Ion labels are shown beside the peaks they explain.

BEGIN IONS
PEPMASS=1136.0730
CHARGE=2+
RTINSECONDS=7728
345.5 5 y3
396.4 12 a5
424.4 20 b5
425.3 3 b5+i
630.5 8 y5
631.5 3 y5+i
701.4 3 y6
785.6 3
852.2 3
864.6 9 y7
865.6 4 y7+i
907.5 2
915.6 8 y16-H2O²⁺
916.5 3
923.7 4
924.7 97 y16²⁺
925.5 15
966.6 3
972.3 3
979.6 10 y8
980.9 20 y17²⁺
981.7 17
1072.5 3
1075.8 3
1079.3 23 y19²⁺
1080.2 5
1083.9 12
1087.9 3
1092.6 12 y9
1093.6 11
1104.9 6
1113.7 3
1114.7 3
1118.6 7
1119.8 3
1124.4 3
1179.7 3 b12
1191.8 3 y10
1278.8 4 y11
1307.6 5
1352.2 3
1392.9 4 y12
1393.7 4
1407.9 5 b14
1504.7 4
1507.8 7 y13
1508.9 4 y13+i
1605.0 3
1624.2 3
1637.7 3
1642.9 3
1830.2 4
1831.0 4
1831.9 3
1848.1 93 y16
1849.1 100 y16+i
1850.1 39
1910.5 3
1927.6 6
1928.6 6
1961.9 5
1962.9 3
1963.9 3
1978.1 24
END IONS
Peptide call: GGPVIPNEDNSVLDYAWVTPK (confidence 0.99)
Mods: none | Molecular formula: C103H155N25O33 | Theoretical neutral mass: 2270.1219 Da | Error: +4.2 ppm | Matched intensity: 65% | Bonds covered: 13 of 20

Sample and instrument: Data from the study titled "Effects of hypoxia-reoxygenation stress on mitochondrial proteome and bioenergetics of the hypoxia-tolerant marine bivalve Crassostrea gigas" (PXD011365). The sample analysed here came from Magallana gigas. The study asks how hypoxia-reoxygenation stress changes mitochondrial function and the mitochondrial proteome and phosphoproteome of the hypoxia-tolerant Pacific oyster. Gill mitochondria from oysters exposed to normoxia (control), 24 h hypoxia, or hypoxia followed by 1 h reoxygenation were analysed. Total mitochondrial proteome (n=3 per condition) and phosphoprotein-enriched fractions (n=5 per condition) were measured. Peptides were generated by digestion with trypsin. These are CID spectra. The fragment scans are low resolution (about ±0.5 m/z).